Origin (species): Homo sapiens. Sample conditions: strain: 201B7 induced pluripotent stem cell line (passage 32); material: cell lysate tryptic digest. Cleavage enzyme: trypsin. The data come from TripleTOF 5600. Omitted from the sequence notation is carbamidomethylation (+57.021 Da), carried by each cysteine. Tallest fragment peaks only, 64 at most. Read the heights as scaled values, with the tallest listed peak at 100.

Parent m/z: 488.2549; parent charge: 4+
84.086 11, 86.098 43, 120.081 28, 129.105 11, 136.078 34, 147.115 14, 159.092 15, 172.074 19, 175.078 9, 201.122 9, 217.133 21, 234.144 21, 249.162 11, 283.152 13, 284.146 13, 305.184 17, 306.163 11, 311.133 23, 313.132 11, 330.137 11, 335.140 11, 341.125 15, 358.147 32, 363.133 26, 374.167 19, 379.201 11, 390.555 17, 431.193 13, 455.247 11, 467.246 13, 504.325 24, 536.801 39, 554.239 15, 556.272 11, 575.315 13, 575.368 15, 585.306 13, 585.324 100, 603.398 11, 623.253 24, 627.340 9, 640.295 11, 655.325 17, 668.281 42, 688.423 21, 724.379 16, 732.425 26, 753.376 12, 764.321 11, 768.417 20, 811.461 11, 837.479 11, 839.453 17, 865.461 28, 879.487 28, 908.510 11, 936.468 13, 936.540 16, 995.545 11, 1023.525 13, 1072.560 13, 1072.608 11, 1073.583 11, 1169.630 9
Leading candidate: YFWGNLPGMNRPVIASK
Assignment confidence: 99%
PTMs: none; Theoretical neutral mass: 1948.9982 Da; Share of listed intensity explained: 38%; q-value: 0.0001; Stretches of unproven order: Y1-F2, W3-G4, G8-I14
Peak assignments:
84.086 11 <?>, 86.098 43 <immonium L/I>, 120.081 28 <immonium F>, 129.105 11 <?>, 136.078 34 <immonium Y>, 147.115 14 <y1>, 159.092 15 <immonium W>, 172.074 19 <?>, 175.078 9 <?>, 201.122 9 <y4-NH3++>, 217.133 21 <?>, 234.144 21 <y2>, 249.162 11 <?>, 283.152 13 <?>, 284.146 13 <?>, 305.184 17 <y3>, 306.163 11 <?>, 311.133 23 <b2>, 313.132 11 <?>, 330.137 11 <?>, 335.140 11 <?>, 341.125 15 <?>, 358.147 32 <?>, 363.133 26 <?>, 374.167 19 <?>, 379.201 11 <?>, 390.555 17 <y11+++>, 431.193 13 <?>, 455.247 11 <?>, 467.246 13 <?>, 504.325 24 <?>, 536.801 39 <y10++>, 554.239 15 <b4>, 556.272 11 <?>, 575.315 13 <?>, 575.368 15 <?>, 585.306 13 <?>, 585.324 100 <y11++>, 603.398 11 <?>, 623.253 24 <?>, 627.340 9 <?>, 640.295 11 <?>, 655.325 17 <?>, 668.281 42 <b5>, 688.423 21 <?>, 724.379 16 <?>, 732.425 26 <?>, 753.376 12 <?>, 764.321 11 <?>, 768.417 20 <?>, 811.461 11 <?>, 837.479 11 <?>, 839.453 17 <?>, 865.461 28 <?>, 879.487 28 <?>, 908.510 11 <?>, 936.468 13 <?>, 936.540 16 <?>, 995.545 11 <?>, 1023.525 13 <?>, 1072.560 13 <?>, 1072.608 11 <y10>, 1073.583 11 <?>, 1169.630 9 <y11>